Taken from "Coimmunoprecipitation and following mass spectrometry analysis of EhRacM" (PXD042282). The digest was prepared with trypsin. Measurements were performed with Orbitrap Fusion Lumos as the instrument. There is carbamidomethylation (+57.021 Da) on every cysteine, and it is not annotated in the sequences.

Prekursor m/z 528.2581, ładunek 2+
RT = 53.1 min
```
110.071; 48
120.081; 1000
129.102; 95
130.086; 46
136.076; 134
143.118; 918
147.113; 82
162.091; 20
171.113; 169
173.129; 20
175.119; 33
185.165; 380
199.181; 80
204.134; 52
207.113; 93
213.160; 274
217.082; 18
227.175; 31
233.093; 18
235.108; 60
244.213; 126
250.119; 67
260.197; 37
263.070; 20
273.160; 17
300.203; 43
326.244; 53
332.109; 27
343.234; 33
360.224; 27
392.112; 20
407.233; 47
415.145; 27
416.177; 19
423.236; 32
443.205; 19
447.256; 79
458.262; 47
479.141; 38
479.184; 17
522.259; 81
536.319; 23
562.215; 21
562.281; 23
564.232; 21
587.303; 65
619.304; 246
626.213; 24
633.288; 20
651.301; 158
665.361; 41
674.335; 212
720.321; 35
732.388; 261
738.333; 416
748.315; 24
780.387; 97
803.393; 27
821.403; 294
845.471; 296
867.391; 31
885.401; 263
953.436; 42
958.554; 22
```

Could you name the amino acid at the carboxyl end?
K, lysine.

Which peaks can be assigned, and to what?
147.113 = y1 +K | 260.197 = y2 +I | 407.233 = y3 +M[+15.9949] | 522.259 = y4 +D | 651.301 = y5 +E | 738.333 = y6 +S | 885.401 = y7 +F | 443.205 = y7++ | 171.113 = b2 +GI | 129.102 = y1-H2O | 130.086 = y1-NH3 | 343.234 = y3-CH4SO | 458.262 = y4-CH4SO | 587.303 = y5-CH4SO | 633.288 = y5-H2O | 674.335 = y6-CH4SO | 720.321 = y6-H2O | 821.403 = y7-CH4SO | 867.391 = y7-H2O | 143.118 = a2 | 207.113 = internal FS-CO | 217.082 = internal SE | 235.108 = internal FS | 263.070 = internal DM[+15.9949] | 332.109 = internal SED | 392.112 = internal EDM[+15.9949] | 479.141 = internal SEDM[+15.9949] | 120.081 = F immonium

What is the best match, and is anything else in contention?
#1 GIFSEDM[+15.9949]IK | very high, 99%

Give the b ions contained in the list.
b2.

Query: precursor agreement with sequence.
Against the calculated m/z of 528.2575, the error is +1.1 ppm.

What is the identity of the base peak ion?
m/z 120.081 is due to F immonium, that is, the immonium ion of phenylalanine.

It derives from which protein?
TNase-like domain-containing protein (EHI_005150, C4M0A8), residues 155 to 163.